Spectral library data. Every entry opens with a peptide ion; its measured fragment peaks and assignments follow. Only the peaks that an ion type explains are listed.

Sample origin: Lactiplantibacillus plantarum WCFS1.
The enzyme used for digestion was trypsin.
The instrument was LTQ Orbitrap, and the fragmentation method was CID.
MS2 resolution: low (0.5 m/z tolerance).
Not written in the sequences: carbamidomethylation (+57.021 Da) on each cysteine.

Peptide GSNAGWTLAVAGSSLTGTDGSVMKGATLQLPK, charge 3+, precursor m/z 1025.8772
[1252.36,100] (y26++)
[1059.97,71] (y22++)
[1329.70,61] (y13)
[1374.17,52] (y28++)
[995.72,52] (b22++ or y20++)
[1201.60,45] (y25++)
[1015.66,38] (y21-H2O++)
[1144.83,34] (y24++ or b25-H2O++)
[1109.39,34] (y23++)
[1010.33,31] (b11-H2O)
[1407.71,29] (b30-H2O++)
[1007.04,29] (y31+++)
[957.36,26] (b10)
[1416.62,23] (b30++)
[802.23,23] (y16++)
[852.64,19] (y17++)
[827.58,19] (y8)
[1345.28,17] (y27++)
[955.36,16] (y9)
[1011.37,15] (b11-H2O isotope)
[1100.66,14] (y23-H2O++)
[1360.06,14] (b29++)
[1192.74,14] (y25-H2O++)
[1364.76,12] (y28-H2O++)
Confidence: confident

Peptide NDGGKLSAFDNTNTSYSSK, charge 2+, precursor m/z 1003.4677
[888.84,100] (y17++)
[1421.46,65] (y13)
[1263.45,46] (y11)
[1334.48,37] (y12)
[1534.49,32] (y14)
[1116.36,26] (y10)
[880.04,26] (y17-H2O++)
[994.29,21] (parent-H2O++)
[672.23,18] (y6 or b7)
[585.30,14] (b6)
[567.29,12] (b6-H2O)
[786.18,11] (y7)
[743.30,11] (b8)
[484.22,11] (y4)
[860.27,8] (y16++)
[887.33,8] (y8)
[946.46,8] (y18++)
[983.35,8] (y9-H2O)
[988.46,8] (b10-NH3)
[1422.60,8] (y13 isotope)
[571.11,8] (y5)
[472.16,7] (b5)
[1535.57,6] (y14 isotope)
[1435.47,6] (b14)
[1403.44,5] (y13-H2O)
[832.04,5] (y15++)
[869.29,5] (y8-H2O)
[321.26,4] (y3)
[1668.43,3] (b16-H2O isotope)
[1667.62,3] (b16-H2O)
[1117.46,3] (y10 isotope)
Confidence: confident

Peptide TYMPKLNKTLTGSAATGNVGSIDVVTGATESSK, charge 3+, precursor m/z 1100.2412
[1350.58,100] (y14)
[975.28,55] (b19++)
[780.34,43] (y8)
[879.42,30] (y9)
[1260.21,29] (b25++)
[1351.62,26] (y14 isotope)
[1161.18,26] (b23++)
[1293.58,23] (y13)
[978.52,22] (y10)
[968.70,20] (y30+++)
[1206.55,20] (y12)
[679.32,19] (y7)
[1452.24,17] (y30++)
[1283.35,17] (y27++)
[1211.10,16] (b24++)
[925.71,16] (b18++)
[1721.64,15] (y18)
[1449.66,14] (y15)
[551.19,14] (y5)
[1563.67,13] (y16)
[1251.31,12] (b25-H2O++)
[1374.54,12] (b28++)
[1201.60,10] (b24-H2O++)
[1450.64,9] (y15 isotope)
[1077.49,8] (b9)
[880.50,8] (y9 isotope)
[1093.43,7] (y11)
[1037.94,7] (b21-H2O++)
[1012.21,7] (y31+++)
[1190.57,7] (b10)
[1722.67,7] (y18 isotope)
[965.95,7] (b19-H2O++)
Confidence: confident

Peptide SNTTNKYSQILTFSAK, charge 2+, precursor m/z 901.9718
[1157.51,100] (y10)
[893.21,96] (parent-H2O++)
[994.38,73] (y9)
[801.56,42] (y14++)
[666.21,30] (y6)
[553.24,29] (y5)
[1285.67,28] (y11)
[1250.46,24] (b11)
[1137.46,21] (b10)
[1399.59,20] (y12)
[791.23,19] (b7-H2O)
[809.23,19] (b7)
[1158.51,17] (y10 isotope)
[792.50,16] (y14-H2O++ or b7-NH3)
[779.55,13] (y7)
[452.22,12] (y4)
[1351.60,12] (b12)
[1498.72,11] (b13)
[1232.39,11] (b11-H2O)
[646.30,10] (b6)
[305.19,10] (y3)
[750.93,9] (y13++)
[535.21,9] (y5-H2O)
[1024.37,8] (b9)
[995.50,8] (y9 isotope)
[976.33,7] (y9-H2O)
[1500.66,7] (y13)
[1286.50,7] (y11 isotope)
[629.38,6] (b6-NH3)
[1233.68,5] (b11-NH3)
[1656.55,5] (b15)
Confidence: confident

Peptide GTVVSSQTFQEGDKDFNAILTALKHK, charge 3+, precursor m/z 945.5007
[1239.45,100] (y22++)
[1196.51,99] (y21++)
[860.09,62] (y23+++)
[1289.44,55] (y23++)
[1088.63,45] (y19++)
[1335.84,42] (b25-H2O++)
[1336.52,40] (b13)
[923.60,37] (y8)
[810.46,37] (y7)
[750.18,33] (y13++)
[1037.85,32] (y18++)
[892.95,32] (y24+++)
[835.94,24] (y15++)
[994.57,23] (y9)
[1212.29,18] (b23++)
[826.90,18] (y22+++ or y15-H2O++)
[628.47,18] (y11++)
[697.54,17] (y6)
[1337.61,13] (b13 isotope)
[1276.33,12] (b24++)
[1344.85,12] (b25++)
[907.56,11] (b9)
[792.42,11] (y7-H2O)
[1028.98,10] (y18-H2O++)
Confidence: confident